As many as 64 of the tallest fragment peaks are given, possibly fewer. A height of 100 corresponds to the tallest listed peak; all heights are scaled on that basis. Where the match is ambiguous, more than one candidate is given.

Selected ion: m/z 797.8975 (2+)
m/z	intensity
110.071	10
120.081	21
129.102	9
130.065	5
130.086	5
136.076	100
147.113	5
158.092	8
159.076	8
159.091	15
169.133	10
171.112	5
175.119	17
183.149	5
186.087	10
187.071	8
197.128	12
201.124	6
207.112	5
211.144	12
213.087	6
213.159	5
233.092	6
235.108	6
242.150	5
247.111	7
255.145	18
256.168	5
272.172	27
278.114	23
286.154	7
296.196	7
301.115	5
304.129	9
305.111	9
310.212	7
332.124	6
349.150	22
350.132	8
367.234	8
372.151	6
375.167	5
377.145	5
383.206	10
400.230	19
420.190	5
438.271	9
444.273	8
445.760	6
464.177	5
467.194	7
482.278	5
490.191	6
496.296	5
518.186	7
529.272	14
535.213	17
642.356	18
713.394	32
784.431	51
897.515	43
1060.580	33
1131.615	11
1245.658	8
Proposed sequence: DAYNAYLAALEQPR
Reliability: confident
Theoretical neutral mass: 1593.7787 Da | Bonds covered: 12 of 13
Peak identities:
immonium Y 136.076
y1-17 158.092
a2 159.076
y1 175.119
internal NA 186.087
b2 187.071
internal AY-28 207.112
internal AY 235.108
y2-17 255.145
y2 272.172
internal YN 278.114
b3-18 332.124
internal AYN 349.150
b3 350.132
y3-17 383.206
y3 400.230
internal AYNA 420.190
b4 464.177
b5-17 518.186
y4 529.272
b5 535.213
y5 642.356
y6 713.394
y7 784.431
y8 897.515
y9 1060.580
y10 1131.615
y11 1245.658

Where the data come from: The protease used was trypsin. Recorded with HCD fragmentation (instrument: Q Exactive).